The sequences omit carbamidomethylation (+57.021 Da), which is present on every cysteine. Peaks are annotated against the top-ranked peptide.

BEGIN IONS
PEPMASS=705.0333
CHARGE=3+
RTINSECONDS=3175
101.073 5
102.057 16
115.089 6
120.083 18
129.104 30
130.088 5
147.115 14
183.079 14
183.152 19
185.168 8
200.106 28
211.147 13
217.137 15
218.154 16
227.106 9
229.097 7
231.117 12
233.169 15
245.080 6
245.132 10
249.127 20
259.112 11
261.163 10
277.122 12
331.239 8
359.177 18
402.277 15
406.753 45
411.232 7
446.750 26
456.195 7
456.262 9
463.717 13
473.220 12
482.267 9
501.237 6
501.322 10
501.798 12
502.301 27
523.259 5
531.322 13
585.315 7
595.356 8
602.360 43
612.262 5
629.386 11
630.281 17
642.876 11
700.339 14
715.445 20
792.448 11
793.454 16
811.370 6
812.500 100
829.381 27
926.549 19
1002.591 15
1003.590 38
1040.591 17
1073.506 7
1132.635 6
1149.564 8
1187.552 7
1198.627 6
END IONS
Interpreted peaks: 147.115 (y1 +K) | 218.154 (y2 +A) | 331.239 (y3 +L) | 402.277 (y4 +A) | 531.322 (y5 +E) | 602.360 (y6 +A) | 715.445 (y7 +L) | 812.500 (y8 +P) | 406.753 (y8^2) | 926.549 (y9 +N) | 1040.591 (y10 +N) | 200.106 (b2 +AQ) | 456.262 (b4 +KQ) | 700.339 (b6 +ED) | 829.381 (b7 +E) | 463.717 (b8^2 +P) | 1073.506 (b9 +F) | 1187.552 (b10 +N) | 129.104 (y1-H2O) | 130.088 (y1-NH3) | 183.079 (b2-NH3) | 811.370 (b7-H2O) | 183.152 (PL-CO internal) | 211.147 (PL internal) | 217.137 (PF-CO internal) | 227.106 (EP internal) | 229.097 (NN internal) | 245.080 (ED internal) | 245.132 (PF internal) | 359.177 (PFN internal) | 411.232 (PLAE internal) | 473.220 (PFNN internal) | 482.267 (PLAEA internal) | 501.237 (KQED internal) | 595.356 (PLAEAL internal) | 101.073 (immonium Q) | 102.057 (immonium E) | 120.083 (immonium F)
Proposed sequence: AQKQEDEPFNNPLAEALAK
How sure: confident, 99%
Theoretical neutral mass: 2112.0487 Da
Matched intensity: 66%
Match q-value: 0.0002
Protein match: DNA topoisomerase 3 (topB, A0A2X0QJF9)
Organism: Brochothrix thermosphacta
Order not shown by the fragments: A1-Q2, K3-Q4, E5-D6
Likely interfering peptide: EFEPLYQAALAR (2+, m/z 704.38): 277.122 (b2) | 501.322 (y5) | 629.386 (y6) | 792.448 (y7) | 1002.591 (y9)

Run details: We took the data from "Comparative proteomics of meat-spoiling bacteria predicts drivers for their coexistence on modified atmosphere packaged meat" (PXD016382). Sample conditions: material: bacterial cells; medium: meat simulation medium; time: exponential growth phase. Enzyme used for proteolysis: trypsin. Measured on Q Exactive HF-X (HCD).